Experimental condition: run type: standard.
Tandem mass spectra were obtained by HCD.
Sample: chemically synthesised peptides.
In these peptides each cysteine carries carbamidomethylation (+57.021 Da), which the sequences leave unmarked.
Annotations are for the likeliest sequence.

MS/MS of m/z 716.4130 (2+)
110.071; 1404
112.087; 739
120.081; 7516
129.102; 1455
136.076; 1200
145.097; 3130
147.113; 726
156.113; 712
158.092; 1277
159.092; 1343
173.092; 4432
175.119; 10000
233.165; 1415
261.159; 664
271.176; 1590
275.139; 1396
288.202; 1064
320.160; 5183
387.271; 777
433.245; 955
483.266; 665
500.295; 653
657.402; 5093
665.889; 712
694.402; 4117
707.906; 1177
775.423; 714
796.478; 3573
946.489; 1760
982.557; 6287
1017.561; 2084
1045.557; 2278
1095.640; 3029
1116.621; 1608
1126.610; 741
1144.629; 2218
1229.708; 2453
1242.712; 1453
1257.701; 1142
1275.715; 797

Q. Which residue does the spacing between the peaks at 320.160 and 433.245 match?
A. gap=113.085; residue=leucine or isoleucine (L/I); residue mass=113.084

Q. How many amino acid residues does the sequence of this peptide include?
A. The peptide is 12 residues long.

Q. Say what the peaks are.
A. 175.119 y1; 120.081 Imm-F; 982.557 y8-NH3; 320.160 b3; 657.402 y6; 173.092 b2; 796.478 y7-NH3; 145.097 a2; 1095.640 y9-NH3; 1229.708 a11; 1045.557 b9; 1144.629 b10; 1017.561 a9; 946.489 b8; 271.176 y2-NH3; 1242.712 y10-NH3; 233.165 internal FL-CO; 159.092 Imm-W; 158.092 y1-NH3; 707.906 p-NH3++; 1257.701 b11; 288.202 y2; 433.245 b4; 387.271 y3; 1126.610 b10-H2O; 112.087 Imm-R-NH3; 775.423 b6; 665.889 y11++; 261.159 internal FL; 500.295 y8++

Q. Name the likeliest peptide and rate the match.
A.
1) TAFLWRGNVVLR (confidence 99%)

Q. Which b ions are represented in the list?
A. b2, b3, b4, b6, b8, b9, b10 and b11.

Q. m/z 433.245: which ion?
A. m/z: 433.245 | Ion: b4 | Description: the first 4 residues (TAFL), charge 1+